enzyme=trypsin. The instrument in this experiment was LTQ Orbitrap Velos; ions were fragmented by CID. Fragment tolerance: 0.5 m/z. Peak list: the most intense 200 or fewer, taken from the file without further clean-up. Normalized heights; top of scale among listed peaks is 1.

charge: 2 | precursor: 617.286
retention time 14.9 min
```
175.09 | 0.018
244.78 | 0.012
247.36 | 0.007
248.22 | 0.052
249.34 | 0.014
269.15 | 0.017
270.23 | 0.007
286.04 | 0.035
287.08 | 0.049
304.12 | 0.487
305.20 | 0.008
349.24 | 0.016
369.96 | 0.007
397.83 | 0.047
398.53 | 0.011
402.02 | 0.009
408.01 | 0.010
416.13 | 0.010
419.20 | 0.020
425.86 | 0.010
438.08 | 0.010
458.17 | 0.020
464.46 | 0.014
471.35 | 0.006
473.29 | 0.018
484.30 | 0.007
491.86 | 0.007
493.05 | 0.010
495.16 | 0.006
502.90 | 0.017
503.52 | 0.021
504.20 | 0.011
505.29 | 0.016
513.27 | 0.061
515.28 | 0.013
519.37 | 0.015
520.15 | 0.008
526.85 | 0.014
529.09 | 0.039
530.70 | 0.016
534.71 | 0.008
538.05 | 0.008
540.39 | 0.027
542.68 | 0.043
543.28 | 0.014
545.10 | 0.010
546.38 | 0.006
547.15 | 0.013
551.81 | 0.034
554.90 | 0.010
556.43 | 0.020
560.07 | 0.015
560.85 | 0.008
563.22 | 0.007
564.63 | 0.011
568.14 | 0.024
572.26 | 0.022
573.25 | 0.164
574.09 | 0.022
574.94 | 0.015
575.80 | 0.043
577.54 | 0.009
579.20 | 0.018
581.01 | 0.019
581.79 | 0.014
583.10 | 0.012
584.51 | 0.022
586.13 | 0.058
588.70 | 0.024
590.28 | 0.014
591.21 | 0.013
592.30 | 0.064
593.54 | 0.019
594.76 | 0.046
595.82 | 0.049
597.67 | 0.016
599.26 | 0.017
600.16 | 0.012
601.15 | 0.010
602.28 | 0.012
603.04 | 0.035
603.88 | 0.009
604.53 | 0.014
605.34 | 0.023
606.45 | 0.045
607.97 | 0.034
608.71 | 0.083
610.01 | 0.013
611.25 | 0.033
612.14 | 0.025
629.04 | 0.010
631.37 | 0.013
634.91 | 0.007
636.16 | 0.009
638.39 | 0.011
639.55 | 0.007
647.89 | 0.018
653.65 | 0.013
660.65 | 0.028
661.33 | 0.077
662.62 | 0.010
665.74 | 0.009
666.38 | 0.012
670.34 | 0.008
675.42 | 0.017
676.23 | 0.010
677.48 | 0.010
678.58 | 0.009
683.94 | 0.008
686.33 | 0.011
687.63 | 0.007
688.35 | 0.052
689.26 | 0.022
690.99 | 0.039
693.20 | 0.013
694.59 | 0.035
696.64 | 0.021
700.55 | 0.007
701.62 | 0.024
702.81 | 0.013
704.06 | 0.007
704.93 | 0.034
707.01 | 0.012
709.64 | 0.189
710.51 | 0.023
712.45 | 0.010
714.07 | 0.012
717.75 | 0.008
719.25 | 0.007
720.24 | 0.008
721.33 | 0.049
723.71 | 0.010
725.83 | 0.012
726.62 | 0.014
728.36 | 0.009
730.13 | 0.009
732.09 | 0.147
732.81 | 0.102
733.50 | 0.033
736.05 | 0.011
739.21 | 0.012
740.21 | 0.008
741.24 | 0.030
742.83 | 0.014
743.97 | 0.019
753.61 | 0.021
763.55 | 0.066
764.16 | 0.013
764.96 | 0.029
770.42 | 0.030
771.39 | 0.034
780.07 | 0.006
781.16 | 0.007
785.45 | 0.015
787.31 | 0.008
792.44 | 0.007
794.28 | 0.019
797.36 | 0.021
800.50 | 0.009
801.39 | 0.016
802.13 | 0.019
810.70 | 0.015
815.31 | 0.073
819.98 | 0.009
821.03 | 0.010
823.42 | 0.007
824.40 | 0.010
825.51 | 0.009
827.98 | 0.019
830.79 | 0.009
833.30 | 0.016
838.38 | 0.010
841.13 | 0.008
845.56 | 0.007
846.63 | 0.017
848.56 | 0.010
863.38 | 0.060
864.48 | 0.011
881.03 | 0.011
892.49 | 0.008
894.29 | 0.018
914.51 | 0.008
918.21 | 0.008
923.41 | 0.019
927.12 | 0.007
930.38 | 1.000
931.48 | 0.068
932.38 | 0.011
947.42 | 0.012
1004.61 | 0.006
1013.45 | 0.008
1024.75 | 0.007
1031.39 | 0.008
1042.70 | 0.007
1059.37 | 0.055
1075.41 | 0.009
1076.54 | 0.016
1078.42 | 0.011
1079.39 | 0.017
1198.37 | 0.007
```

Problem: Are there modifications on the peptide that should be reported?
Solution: Yep: a TMT 6/10/11-plex tag on the N-terminus and N-ethylmaleimide on C1.

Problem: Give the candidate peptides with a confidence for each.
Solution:
1. [+229.1629]-C[+125.0477]DLEDER [0.90]

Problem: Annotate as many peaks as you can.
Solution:
mz,ion
304.12,y2
419.20,y3
661.33,y5
573.25,b2
815.31,b4
930.38,b5
1059.37,b6
286.04,y2-H2O
287.08,y2-NH3
797.36,b4-H2O
574.09,b2 iso1
931.48,b5 iso1

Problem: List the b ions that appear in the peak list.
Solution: b2, b4, b5 and b6.

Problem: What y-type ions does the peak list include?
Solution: y2, y3 and y5.

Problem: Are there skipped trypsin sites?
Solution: The peptide contains none.